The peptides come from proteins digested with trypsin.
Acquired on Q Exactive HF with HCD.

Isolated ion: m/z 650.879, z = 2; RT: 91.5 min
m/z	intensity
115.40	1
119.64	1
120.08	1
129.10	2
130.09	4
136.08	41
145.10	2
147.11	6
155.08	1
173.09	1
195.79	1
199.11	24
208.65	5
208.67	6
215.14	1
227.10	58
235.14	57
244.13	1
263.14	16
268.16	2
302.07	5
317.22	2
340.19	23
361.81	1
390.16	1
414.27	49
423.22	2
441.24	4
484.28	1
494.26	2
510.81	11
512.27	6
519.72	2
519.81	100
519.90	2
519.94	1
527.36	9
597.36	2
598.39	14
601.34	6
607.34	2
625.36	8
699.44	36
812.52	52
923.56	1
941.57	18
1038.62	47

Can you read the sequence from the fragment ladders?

Neutral mass 1299.743 Da (precursor m/z 650.879, 2+).

We read the y series from the C-terminus, starting from water plus a proton (19.018):
y1 147.11: +128.09 = K
y3 317.22: +170.11 = a gap that may be A + V, or G + L/I (this step gives no order)
y4 414.27: +97.05 = P
y5 527.36: +113.09 = L/I
y6 598.39: +71.03 = A
y7 699.44: +101.05 = T
y8 812.52: +113.08 = L/I
y9 941.57: +129.05 = E
y10 1038.62: +97.05 = P
Going from the last y ion to the whole peptide (MH+): 262.13 = a gap that may be V + Y (this step gives no order)

Sequence with mass gaps: [262.13 Da]PELTALP[170.11 Da]K. Leu and Ile weigh the same, so both are written L.

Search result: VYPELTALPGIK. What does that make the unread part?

- VY: calculated 262.132, observed 262.13
- GI: calculated 170.106, observed 170.11
The whole peptide comes to 1299.744 Da, against 1299.743 measured.

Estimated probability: 99%
Peak annotations:
m/z 129.10: y1-H2O
m/z 130.09: y1-NH3
m/z 136.08: imm Y
m/z 145.10: internal TA-CO
m/z 147.11: y1
m/z 155.08: internal PG
m/z 173.09: internal TA
m/z 199.11: internal PE-CO
m/z 215.14: internal LT
m/z 227.10: internal PE
m/z 235.14: a2
m/z 263.14: b2
m/z 268.16: internal LPG
m/z 317.22: y3
m/z 340.19: internal PEL
m/z 414.27: y4
m/z 441.24: internal PELT
m/z 510.81: y10-H2O²⁺
m/z 512.27: internal PELTA
m/z 519.81: y10²⁺
m/z 527.36: y5
m/z 598.39: y6
m/z 601.34: y11²⁺
m/z 625.36: internal PELTAL
m/z 699.44: y7
m/z 812.52: y8
m/z 923.56: y9-H2O
m/z 941.57: y9
m/z 1038.62: y10